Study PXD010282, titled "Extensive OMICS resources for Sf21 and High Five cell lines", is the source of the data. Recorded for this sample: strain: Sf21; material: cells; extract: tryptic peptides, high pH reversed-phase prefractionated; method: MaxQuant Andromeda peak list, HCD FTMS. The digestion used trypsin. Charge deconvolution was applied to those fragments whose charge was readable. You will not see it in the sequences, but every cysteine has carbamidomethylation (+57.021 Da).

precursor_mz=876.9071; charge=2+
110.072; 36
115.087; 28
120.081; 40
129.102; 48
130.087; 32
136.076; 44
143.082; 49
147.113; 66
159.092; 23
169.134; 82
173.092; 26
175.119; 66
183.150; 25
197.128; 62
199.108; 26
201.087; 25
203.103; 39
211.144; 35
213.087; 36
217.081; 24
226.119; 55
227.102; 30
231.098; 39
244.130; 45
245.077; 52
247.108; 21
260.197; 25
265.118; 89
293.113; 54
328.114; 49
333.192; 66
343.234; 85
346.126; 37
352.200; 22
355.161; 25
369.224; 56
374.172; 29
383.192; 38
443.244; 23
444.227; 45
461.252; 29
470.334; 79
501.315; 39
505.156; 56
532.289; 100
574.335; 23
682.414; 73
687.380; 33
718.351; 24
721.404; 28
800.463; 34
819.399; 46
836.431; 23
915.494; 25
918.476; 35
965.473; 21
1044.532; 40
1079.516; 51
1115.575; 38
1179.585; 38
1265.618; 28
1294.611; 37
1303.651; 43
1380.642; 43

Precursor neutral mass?
1751.800 Da, the result of (m/z minus 1.00728) times 2.

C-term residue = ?
That is arginine (R).

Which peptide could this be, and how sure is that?
DETIDNFVTADYPPR
Match confidence: 0.99

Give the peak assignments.
- 120.08: imm. F
- 136.08: imm. Y
- 175.12: y(1)
- 217.08: a(2)
- 245.08: b(2)
- 328.11: b(3)-H2O
- 346.13: b(3)
- 352.20: y(3)-NH3
- 369.22: y(3)
- 532.29: y(4)
- 718.35: y(6)
- 819.40: y(7)
- 918.48: y(8)
- 1179.59: y(10)
- 1294.61: y(11)

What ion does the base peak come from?
The peak at m/z 532.289 is assigned to y(4), which represents the last 4 residues (YPPR), charge 1+.

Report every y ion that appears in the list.
y1, y3, y4, y6, y7, y8, y10 and y11.

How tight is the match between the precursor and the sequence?
Compared with the calculated m/z (876.9074), the error amounts to -0.3 ppm.

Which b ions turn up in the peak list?
b2 and b3.